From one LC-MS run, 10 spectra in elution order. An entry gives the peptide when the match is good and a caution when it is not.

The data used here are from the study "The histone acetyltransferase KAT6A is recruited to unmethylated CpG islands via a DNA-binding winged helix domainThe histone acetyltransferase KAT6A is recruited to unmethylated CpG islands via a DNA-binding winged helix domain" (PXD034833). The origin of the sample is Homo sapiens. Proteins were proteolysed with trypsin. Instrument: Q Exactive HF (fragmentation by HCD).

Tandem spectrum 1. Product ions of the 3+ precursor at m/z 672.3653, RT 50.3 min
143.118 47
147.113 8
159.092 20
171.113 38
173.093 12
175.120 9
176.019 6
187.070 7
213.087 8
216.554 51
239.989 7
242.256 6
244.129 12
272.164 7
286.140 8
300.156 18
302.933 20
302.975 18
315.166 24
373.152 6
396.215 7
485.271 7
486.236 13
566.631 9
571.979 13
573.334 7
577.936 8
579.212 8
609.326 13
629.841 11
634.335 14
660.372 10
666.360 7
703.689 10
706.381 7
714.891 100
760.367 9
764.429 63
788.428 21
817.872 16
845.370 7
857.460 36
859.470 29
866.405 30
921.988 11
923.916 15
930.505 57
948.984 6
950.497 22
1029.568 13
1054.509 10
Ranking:
* LGEWVGLC[Carbamidomethyl]KIDREGKPR at M+2 [99%]
Explained intensity: 49%
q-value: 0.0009
Order not fixed by the main ion series: G6-L7, C8-I10, D11-P16
Labelled peaks: 143.118 is a2 | 159.092 is W immonium | 171.113 is b2 | 175.120 is y1 | 187.070 is GE internal | 272.164 is a3 | 300.156 is b3 | 315.166 is EGK internal | 373.152 is GEW internal | 486.236 is b4 | 571.979 is y14(3+) | 629.841 is y10(2+) | 706.381 is y12-17(2+) | 714.891 is y12(2+) | 764.429 is y13(2+) | 857.460 is y7 | 921.988 is y15(2+) | 950.497 is y16(2+)

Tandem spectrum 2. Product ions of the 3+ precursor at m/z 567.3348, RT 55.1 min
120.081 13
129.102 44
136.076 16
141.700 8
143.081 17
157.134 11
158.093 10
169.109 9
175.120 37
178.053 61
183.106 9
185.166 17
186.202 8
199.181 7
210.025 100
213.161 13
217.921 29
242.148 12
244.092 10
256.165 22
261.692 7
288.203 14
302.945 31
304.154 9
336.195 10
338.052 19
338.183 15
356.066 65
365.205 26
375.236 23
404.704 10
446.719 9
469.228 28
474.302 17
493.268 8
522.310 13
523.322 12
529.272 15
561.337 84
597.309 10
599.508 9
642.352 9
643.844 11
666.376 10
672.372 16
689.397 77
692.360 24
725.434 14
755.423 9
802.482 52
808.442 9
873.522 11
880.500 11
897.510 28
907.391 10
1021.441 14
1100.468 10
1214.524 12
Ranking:
* AALLKNNTALQSVSLR at M+1 [99%]
Explained intensity: 36%
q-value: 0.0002
Order not fixed by the main ion series: L4-N7
Labelled peaks: 143.081 is b2 | 158.093 is y1-17 | 175.120 is y1 | 256.165 is b3 | 288.203 is y2 | 336.195 is y6-18(2+) | 375.236 is y3 | 474.302 is y4 | 561.337 is y5 | 672.372 is y6-17 | 689.397 is y6 | 725.434 is b7 | 802.482 is y7 | 873.522 is y8 | 880.500 is b9-17 | 897.510 is b9

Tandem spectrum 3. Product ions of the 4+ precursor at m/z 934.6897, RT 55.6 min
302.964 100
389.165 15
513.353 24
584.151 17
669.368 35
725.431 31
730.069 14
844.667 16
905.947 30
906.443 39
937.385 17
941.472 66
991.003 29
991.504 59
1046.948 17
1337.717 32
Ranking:
* SEATQEQYTESEEQLVASEEQPSQDGKPDLPKR at M+2 [90%]
Explained intensity: 70%
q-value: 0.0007
Order not fixed by the main ion series: S1-T4, Q5-Y8, T9-L15, S18-Q21, P22-K27, P28-D29, L30-R33
Labelled peaks: 389.165 is b4 | 513.353 is y4 | 669.368 is y12(2+) | 725.431 is y6 | 905.947 is y16(2+) | 906.443 is y16(2+) 13C | 937.385 is b8 | 941.472 is y17(2+) | 991.003 is y18(2+) | 991.504 is y18(2+) 13C | 1337.717 is y12

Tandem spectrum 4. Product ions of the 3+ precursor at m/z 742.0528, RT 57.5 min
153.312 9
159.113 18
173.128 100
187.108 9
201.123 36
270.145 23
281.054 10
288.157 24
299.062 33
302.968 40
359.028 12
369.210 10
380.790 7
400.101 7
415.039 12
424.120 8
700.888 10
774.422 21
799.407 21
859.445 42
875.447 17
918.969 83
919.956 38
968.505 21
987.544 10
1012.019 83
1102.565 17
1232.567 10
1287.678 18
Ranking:
* SLSVSSDFLGKDKPVSC[Carbamidomethyl]GLAR at M+1 [99%]
Explained intensity: 72%
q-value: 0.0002
Order not fixed by the main ion series: S1-L2, S6-D7, G10-K11, P14-R21
Labelled peaks: 159.113 is SV-28 internal | 173.128 is a2 | 187.108 is SV internal | 201.123 is b2 | 270.145 is b3-18 | 288.157 is b3 | 369.210 is b4-18 | 700.888 is y13(2+) | 774.422 is y14(2+) | 859.445 is y8 | 875.447 is y16(2+) | 918.969 is y17(2+) | 968.505 is y18(2+) | 987.544 is y9 | 1012.019 is y19(2+) | 1102.565 is y10 | 1287.678 is y12

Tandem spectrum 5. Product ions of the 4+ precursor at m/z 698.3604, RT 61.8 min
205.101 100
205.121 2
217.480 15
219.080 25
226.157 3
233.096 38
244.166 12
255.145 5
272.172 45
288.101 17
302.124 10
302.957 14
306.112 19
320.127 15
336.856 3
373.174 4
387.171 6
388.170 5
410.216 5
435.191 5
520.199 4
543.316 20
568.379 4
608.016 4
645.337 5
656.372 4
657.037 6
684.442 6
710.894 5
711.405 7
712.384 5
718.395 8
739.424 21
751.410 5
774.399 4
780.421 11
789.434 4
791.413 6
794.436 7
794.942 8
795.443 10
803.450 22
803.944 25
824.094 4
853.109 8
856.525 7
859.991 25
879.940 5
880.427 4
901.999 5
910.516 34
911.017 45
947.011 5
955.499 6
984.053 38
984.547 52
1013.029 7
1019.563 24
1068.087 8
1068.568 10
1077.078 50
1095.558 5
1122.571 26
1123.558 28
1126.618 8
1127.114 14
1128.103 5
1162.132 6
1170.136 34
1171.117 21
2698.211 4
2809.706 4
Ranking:
* TMSMSVDAFTIQGHLWQGKKPTTPK at M+1 [99%]
Explained intensity: 70%
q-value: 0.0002
Order not fixed by the main ion series: T1-M2, H14-Q17, G18-K20, P21-T23, P24-K25
Labelled peaks: 205.101 is a2 | 219.080 is MS internal | 226.157 is y2-18 | 233.096 is b2 | 244.166 is y2 | 288.101 is SMS-18 internal | 306.112 is SMS internal | 320.127 is b3 | 373.174 is SVDA internal | 435.191 is DAFT internal | 520.199 is b5-18 | 543.316 is y5 | 656.372 is y17(3+) | 710.894 is y12(2+) | 718.395 is y19(3+) | 739.424 is y13(2+) | 751.410 is y20(3+) | 780.421 is y21(3+) | 794.436 is y14-18(2+) | 794.942 is y14-17(2+) | 795.443 is y14-17(2+) 13C | 803.450 is y14(2+) | 824.094 is y22(3+) | 853.109 is y23(3+) | 856.525 is y8 | 859.991 is y15(2+) | 901.999 is y16-17(2+) | 910.516 is y16(2+) | 911.017 is y16(2+) 13C | 984.053 is y17(2+) | 984.547 is y17(2+) 13C | 1019.563 is y18(2+) | 1068.087 is y19-18(2+) | 1068.568 is y19-17(2+) | 1077.078 is y19(2+) | 1126.618 is y20(2+) | 1127.114 is y20(2+) 13C | 1170.136 is y21(2+)

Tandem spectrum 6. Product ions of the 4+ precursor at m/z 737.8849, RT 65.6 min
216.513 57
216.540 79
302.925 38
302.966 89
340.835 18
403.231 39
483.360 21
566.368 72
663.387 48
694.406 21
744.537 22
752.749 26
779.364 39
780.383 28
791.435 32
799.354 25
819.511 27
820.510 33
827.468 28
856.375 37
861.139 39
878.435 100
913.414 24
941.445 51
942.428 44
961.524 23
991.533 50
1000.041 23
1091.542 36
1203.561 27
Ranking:
* GPHFNPSAIHNFYDNIGFVGPVPPKPK at M+2 [60%]
Labelled peaks: 566.368 is y5 | 799.354 is b14(2+) | 819.511 is y8 | 820.510 is y8 13C | 856.375 is b15(2+) | 941.445 is b17(2+)

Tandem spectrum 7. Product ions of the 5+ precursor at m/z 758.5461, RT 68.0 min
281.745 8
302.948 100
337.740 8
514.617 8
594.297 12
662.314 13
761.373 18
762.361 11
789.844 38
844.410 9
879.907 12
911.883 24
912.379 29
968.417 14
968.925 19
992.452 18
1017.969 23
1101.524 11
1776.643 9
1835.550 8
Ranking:
* HHNSSVVTETISETTEVLDEPFEDSDSERPM[Oxidation]PR at M+2 [55%]
Labelled peaks: 594.297 is b11-18(2+) | 662.314 is b6 | 761.373 is b7 | 789.844 is y13(2+) | 844.410 is b8-18 | 911.883 is y15(2+) | 912.379 is y15(2+) 13C | 968.417 is y16(2+) | 968.925 is y16(2+) 13C | 1017.969 is y17(2+)

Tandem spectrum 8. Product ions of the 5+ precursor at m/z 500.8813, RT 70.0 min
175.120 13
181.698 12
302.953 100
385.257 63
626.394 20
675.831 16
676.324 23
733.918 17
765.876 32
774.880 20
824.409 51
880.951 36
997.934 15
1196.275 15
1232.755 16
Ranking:
* AHRDWYHRIDPTVLLGALPLR at M+1 [90%]
Explained intensity: 56%
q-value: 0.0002
Order not fixed by the main ion series: A1-D10, P11-T12, G16-L18, P19-L20
Labelled peaks: 175.120 is y1 | 385.257 is y3 | 626.394 is y6 | 675.831 is b10(2+) | 765.876 is b12-18(2+) | 774.880 is b12(2+) | 824.409 is b13(2+) | 880.951 is b14(2+)

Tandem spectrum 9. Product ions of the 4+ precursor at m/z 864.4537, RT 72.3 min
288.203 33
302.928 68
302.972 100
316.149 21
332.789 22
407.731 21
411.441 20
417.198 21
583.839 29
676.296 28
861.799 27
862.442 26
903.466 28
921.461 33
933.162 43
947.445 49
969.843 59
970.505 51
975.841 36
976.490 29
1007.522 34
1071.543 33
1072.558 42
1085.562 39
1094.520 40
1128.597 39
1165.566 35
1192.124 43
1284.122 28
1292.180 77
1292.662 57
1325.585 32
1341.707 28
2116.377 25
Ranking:
* SLDTLQNVSLQLEGLERDNKQLDAENLELR at M+1 [90%]
Explained intensity: 25%
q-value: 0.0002
Order not fixed by the main ion series: S1-D3, L5-N7, S9-L10, Q11-L12, E13-Q21, L22-E28, L29-R30
Labelled peaks: 288.203 is y2 | 316.149 is b3 | 417.198 is b4 | 861.799 is y22(3+) | 1071.543 is y18(2+) | 1072.558 is y9 | 1192.124 is y20(2+) | 1292.180 is y22(2+) | 1341.707 is y23(2+)

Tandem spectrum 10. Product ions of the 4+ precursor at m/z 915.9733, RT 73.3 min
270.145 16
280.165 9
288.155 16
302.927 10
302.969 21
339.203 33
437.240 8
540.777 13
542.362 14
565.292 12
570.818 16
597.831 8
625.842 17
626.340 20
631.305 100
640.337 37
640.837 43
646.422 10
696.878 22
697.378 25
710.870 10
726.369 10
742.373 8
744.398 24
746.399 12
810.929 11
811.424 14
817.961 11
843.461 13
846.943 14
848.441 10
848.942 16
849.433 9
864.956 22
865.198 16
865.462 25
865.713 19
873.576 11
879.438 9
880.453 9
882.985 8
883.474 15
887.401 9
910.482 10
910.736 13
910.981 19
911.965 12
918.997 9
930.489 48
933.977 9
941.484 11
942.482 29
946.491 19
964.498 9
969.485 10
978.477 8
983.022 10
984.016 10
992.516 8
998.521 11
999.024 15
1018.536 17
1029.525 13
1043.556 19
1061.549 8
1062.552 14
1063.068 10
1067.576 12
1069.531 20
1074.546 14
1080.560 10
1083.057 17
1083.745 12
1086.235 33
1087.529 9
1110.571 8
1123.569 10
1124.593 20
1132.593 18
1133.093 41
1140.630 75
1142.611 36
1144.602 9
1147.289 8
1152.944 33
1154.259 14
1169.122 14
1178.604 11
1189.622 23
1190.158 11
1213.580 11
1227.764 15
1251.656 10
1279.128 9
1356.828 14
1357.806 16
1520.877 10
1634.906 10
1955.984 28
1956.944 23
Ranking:
* ATTENLLNLVDQEERSAAPEPIQPISVIPGSGGEK at M+1 [30%]
* ATTEN[Deamidated]LLNLVDQEERSAAPEPIQPISVIPGSGGEK [15%]
* ATTENLLNLVDQEERSAAPEPIQ[Deamidated]PISVIPGSGGEK [10%]
* ATTENLLN[Deamidated]LVDQEERSAAPEPIQPISVIPGSGGEK [10%]
Labelled peaks, taking the likeliest candidate: 339.203 is PIQ internal | 437.240 is PEPI internal | 570.818 is y12(2+) | 625.842 is y13-18(2+) | 626.340 is y13-17(2+) | 631.305 is y7 | 697.378 is y21(3+) | 726.369 is b7-17 | 744.398 is y8 | 843.461 is y9 | 930.489 is y10 | 933.977 is b17-18(2+) | 969.485 is b18-18(2+) | 978.477 is b18(2+) | 1043.556 is y11 | 1140.630 is y12 | 1251.656 is y13-17 | 1955.984 is b18